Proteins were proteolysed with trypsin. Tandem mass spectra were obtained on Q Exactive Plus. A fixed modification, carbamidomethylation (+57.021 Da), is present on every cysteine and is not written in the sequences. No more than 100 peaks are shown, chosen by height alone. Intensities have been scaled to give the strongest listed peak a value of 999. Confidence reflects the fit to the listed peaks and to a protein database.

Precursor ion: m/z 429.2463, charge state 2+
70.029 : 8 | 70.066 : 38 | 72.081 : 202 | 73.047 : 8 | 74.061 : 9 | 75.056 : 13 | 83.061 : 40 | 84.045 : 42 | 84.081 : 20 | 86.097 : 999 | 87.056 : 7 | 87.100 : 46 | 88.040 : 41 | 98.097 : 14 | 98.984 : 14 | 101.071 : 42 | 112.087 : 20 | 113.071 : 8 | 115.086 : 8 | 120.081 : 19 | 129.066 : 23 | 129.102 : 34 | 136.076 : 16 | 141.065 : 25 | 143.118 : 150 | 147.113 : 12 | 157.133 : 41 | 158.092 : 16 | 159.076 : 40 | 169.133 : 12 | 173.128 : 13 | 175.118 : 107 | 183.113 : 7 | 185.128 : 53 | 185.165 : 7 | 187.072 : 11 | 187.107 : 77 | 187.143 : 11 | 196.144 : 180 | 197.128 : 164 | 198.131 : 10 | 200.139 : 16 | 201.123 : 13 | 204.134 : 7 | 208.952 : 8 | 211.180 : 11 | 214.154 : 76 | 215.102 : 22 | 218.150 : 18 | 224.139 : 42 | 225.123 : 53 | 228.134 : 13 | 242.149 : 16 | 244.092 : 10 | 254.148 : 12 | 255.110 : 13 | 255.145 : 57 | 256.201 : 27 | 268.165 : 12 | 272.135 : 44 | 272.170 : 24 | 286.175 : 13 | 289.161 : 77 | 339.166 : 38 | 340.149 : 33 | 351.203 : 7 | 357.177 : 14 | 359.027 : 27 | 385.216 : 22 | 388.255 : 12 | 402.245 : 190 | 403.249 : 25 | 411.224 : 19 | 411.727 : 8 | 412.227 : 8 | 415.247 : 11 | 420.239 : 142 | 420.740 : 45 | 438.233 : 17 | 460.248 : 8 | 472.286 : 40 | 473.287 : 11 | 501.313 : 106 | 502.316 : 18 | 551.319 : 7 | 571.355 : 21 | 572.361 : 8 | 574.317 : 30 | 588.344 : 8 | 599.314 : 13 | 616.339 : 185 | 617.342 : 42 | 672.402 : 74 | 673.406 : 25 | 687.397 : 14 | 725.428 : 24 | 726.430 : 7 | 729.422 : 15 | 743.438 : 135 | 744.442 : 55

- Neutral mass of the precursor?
  Subtract 1.00728 from the m/z and multiply the result by 2: 856.478 Da.

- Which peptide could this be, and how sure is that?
  QLDVLNR
Est. probability: 99%
Alternatives: none close

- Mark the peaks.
  imm L/I = 86.097 | imm V = 72.081 | y3 = 402.245 | y5 = 616.339 | parent-H2O++ = 420.239 | y1 = 175.118 | y4 = 501.313 | y2 = 289.161 | internal DV-CO = 187.107 | a2 = 214.154 | b2-NH3 = 225.123 | imm L/I iso1 = 87.100 | parent-H2O++ iso1 = 420.740 | y2-NH3 = 272.135 | y5 iso1 = 617.342 | a1 = 101.071 | imm Q-NH3 = 84.045 | b2-H2O = 224.139 | imm D = 88.040 | b3-H2O = 339.166 | b3-NH3 = 340.149 | y3 iso1 = 403.249 | internal DV = 215.102 | y3-NH3 = 385.216 | imm R-NH3 = 112.087 | y4 iso1 = 502.316 | b4-H2O = 438.233 | b2 = 242.149 | y1-NH3 = 158.092 | internal LN-CO = 200.139 | y6 = 729.422 | b3 = 357.177 | y5-NH3 = 599.314 | internal LN = 228.134 | b5-H2O = 551.319 | imm N = 87.056